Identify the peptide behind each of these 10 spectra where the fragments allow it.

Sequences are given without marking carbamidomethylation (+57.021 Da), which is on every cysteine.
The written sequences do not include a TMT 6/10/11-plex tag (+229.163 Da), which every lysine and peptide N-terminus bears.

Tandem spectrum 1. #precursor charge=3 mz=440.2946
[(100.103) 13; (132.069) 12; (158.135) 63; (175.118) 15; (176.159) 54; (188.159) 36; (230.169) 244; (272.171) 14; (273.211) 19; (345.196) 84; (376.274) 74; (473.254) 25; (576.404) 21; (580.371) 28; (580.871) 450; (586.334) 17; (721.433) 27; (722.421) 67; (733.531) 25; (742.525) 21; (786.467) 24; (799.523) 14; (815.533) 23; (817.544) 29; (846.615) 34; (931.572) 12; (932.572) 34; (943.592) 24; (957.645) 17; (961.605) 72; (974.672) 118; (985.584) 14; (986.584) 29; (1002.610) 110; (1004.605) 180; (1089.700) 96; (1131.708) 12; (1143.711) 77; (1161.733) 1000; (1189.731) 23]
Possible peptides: unidentified
Neutral mass: 1317.862 Da

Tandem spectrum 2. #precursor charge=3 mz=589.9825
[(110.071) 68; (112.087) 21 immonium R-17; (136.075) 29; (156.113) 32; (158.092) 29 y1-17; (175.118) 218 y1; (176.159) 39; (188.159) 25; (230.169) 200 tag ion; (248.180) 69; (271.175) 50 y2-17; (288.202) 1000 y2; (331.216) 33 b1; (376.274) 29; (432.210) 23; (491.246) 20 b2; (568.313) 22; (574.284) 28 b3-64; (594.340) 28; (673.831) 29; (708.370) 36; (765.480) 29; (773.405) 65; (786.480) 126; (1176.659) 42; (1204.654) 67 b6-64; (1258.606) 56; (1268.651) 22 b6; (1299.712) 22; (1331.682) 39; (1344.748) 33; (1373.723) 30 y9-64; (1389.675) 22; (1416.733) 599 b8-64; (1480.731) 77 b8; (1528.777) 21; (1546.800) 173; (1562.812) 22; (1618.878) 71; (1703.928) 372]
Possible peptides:
#1 TCM[Oxidation]LCKPDIR | 75%
Neutral mass: 1766.926 Da

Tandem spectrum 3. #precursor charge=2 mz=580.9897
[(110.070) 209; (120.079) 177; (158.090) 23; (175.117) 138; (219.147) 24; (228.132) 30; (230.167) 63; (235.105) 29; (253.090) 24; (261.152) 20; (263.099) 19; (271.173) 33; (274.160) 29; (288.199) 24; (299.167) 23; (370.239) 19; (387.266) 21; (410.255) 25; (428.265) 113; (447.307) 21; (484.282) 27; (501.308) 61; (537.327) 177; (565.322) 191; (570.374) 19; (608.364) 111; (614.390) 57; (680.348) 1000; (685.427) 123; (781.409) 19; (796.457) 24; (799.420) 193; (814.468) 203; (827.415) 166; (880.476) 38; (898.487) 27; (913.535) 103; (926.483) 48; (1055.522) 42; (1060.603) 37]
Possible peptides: none found
Neutral mass: 1159.965 Da

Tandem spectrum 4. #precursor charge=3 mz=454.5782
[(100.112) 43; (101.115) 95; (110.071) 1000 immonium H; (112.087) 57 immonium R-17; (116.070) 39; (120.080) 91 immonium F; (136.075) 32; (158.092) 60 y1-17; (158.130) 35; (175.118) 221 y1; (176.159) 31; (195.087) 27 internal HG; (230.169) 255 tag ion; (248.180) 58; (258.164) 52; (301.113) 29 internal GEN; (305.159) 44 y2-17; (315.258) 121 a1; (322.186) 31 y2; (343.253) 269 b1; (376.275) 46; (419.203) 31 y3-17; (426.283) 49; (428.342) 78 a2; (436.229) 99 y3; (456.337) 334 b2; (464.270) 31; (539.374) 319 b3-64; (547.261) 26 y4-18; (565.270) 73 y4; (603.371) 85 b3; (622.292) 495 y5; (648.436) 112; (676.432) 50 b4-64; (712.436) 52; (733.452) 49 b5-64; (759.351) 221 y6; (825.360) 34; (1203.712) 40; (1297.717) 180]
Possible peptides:
#1 IIM[Oxidation]HGENFR | 99%
Matched intensity: 81%; From protein: Uncharacterized protein (NEMVEDRAFT_v1g240898, A7RV51); Position in protein: 536-544; Neutral mass: 1360.713 Da

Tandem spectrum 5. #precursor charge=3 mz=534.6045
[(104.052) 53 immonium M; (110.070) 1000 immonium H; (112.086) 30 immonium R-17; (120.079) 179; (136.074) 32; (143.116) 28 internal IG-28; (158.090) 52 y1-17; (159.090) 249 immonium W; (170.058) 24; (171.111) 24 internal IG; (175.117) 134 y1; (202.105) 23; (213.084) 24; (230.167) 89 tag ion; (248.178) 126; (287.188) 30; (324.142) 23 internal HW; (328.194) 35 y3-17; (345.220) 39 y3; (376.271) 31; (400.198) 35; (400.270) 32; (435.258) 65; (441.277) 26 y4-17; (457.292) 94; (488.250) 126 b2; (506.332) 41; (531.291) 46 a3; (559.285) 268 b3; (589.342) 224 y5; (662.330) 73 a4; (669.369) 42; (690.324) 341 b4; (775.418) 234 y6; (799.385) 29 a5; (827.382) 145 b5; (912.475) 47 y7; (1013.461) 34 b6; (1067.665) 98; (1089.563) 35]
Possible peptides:
#1 EEAMHWMIGLR | 95%
Matched intensity: 79%; From protein: Phosphoinositide phospholipase C (NEMVEDRAFT_v1g161360, A7RPT6); Position in protein: 111-121; Neutral mass: 1600.792 Da

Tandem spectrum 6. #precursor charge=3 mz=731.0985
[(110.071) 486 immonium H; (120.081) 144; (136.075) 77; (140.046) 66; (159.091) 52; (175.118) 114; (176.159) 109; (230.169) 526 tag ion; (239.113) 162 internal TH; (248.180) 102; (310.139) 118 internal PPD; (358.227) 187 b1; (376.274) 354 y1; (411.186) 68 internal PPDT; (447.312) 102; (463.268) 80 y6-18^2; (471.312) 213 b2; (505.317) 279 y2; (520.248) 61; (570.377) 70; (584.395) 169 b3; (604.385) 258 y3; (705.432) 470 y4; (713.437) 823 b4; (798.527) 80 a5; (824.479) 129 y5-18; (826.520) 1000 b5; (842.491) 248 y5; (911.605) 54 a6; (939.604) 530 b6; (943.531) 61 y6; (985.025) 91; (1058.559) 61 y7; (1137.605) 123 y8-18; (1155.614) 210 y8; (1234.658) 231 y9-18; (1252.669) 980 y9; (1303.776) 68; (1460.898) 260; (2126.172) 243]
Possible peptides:
#1 QLLELIPPDTHTVEK | 99%
Matched intensity: 84%; From protein: ubiquitinyl hydrolase 1 (NEMVEDRAFT_v1g172156, A7SMM5); Position in protein: 1046-1060; Neutral mass: 2190.274 Da

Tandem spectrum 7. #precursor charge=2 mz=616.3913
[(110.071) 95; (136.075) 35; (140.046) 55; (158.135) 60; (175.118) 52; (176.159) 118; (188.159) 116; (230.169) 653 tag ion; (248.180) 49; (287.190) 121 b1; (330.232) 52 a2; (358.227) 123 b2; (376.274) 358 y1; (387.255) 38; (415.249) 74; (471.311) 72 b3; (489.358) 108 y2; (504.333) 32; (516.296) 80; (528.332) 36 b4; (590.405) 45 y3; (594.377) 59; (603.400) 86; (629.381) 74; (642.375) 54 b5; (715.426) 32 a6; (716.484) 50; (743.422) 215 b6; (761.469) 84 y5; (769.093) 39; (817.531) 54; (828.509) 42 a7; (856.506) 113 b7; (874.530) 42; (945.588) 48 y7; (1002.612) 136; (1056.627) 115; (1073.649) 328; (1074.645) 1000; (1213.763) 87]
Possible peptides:
#1 GALGNTLK | 65%
#2 GQTLNLK | 25%
The evidence is split between these peptides.
Neutral mass: 1230.768 Da

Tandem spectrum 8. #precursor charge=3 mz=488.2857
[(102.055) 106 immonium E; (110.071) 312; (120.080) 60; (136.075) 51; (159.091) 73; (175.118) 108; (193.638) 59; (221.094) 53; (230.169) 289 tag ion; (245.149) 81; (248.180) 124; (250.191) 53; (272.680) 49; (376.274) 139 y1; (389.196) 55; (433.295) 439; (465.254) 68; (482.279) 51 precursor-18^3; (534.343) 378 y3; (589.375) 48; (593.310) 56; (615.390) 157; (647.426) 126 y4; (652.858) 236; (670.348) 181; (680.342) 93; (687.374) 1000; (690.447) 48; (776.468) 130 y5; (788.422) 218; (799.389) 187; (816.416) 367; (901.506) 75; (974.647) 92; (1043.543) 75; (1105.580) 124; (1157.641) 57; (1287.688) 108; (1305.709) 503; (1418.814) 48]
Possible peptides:
#1 TQIDEIGTK | 55%
#2 IWDRETGK | 5%
The evidence is split between these peptides.
Neutral mass: 1461.835 Da

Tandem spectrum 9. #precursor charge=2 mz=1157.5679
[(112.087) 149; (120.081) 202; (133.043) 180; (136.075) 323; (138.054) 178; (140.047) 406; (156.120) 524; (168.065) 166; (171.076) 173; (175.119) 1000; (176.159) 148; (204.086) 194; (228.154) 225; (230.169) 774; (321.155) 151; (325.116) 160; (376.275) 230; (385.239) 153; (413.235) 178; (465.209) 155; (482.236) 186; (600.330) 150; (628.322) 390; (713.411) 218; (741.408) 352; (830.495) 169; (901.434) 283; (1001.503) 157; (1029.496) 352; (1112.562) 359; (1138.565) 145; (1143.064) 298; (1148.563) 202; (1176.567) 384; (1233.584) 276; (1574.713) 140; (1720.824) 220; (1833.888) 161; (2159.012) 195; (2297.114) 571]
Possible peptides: unknown
Neutral mass: 2313.121 Da

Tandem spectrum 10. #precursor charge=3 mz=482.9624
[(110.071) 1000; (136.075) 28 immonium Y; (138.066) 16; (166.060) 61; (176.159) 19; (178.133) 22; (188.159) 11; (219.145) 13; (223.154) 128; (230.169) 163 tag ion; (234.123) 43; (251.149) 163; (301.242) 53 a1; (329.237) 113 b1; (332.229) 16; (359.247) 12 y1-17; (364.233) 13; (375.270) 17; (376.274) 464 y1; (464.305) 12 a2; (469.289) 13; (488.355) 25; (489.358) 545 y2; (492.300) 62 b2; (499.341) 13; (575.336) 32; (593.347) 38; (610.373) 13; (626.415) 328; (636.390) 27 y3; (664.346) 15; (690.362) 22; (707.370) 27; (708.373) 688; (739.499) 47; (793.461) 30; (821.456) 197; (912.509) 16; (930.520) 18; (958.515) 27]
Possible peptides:
#1 VYYRM[Oxidation]LK | 60%
Neutral mass: 1445.865 Da

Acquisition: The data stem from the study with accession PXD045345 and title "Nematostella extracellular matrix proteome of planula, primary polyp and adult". Sample source (organism): Nematostella vectensis. Protein cleavage by trypsin. Instrument = Q Exactive.